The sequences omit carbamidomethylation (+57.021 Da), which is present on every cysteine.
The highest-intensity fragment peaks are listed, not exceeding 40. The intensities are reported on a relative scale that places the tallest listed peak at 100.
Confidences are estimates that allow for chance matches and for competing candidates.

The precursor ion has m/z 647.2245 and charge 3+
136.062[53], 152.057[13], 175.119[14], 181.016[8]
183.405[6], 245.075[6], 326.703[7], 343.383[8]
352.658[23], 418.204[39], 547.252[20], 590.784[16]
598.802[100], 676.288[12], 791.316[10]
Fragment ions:
mz,ion
175.119,y1
418.204,y4
547.252,y5
676.288,y6
791.316,y7
Putative peptide: KGS[Phospho]GS[Phospho]EQEGEDEEGGER [fairly high, 90%]
Mods: phosphorylation on S3 and phosphorylation on S5
Elemental formula: C67H108N22O41P2
Theoretical neutral mass: 1938.6518 Da
Precursor mass error: -0.0 ppm
Backbone bonds with an ion: 5 of 16
Neutral mass: 1938.652 Da

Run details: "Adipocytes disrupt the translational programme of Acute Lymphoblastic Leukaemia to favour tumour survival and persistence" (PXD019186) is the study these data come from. Origin (species): Homo sapiens. Sample conditions: strain: Nalm-6; material: leukaemia cells isolated from co-culture; health: acute lymphoblastic leukaemia; medium: RPMI 1640 with 10% FBS; extract: phosphopeptides (TiO2 enrichment). The digesting enzyme was trypsin. Measured on Q Exactive.